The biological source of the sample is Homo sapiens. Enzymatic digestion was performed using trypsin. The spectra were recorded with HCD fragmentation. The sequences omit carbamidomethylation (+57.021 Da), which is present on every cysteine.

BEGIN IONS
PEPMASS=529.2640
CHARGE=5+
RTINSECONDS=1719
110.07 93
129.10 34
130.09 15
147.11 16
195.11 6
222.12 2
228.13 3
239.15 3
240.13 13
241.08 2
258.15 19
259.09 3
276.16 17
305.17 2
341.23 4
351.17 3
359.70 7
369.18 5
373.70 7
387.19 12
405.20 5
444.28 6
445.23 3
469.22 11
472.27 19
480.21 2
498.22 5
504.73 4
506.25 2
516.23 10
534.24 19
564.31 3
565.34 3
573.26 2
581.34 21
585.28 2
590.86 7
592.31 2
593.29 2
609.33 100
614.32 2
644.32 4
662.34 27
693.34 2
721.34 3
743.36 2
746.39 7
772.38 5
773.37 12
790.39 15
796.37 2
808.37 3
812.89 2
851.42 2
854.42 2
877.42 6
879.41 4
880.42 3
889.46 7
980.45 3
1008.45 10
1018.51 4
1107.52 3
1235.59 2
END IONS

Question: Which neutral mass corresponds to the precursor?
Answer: Using (m/z − 1.00728) × 5, the mass is 2641.284 Da.

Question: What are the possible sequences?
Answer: RALMHHPDRHSGASAEVQKEEEK (prob. 99%)

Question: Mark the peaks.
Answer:
* 110.07 = H immonium
* 129.10 = y(1)-H2O
* 130.09 = y(1)-NH3
* 147.11 = y(1)
* 228.13 = internal-VQ
* 241.08 = internal-EE-H2O
* 258.15 = y(2)-H2O
* 259.09 = internal-EE
* 276.16 = y(2)
* 305.17 = b(5)++
* 341.23 = b(3)
* 373.70 = b(6)++
* 387.19 = y(3)-H2O
* 405.20 = y(3)
* 444.28 = a(4)
* 445.23 = y(7)++
* 472.27 = b(4)
* 506.25 = internal-HPDR
* 516.23 = y(4)-H2O
* 534.24 = y(4)
* 581.34 = a(5)
* 585.28 = b(16)+++
* 592.31 = b(5)-NH3
* 609.33 = b(5)
* 662.34 = y(5)
* 746.39 = b(6)
* 772.38 = y(6)-H2O
* 773.37 = y(6)-NH3
* 790.39 = y(6)
* 812.89 = b(15)++
* 877.42 = b(16)++
* 889.46 = y(7)
* 1018.51 = y(8)

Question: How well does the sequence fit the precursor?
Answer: The error is +2.1 ppm relative to the theoretical m/z of 529.2629.

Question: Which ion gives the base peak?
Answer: The peak at m/z 609.33 is b(5): the first 5 residues (RALMH), charge 1+.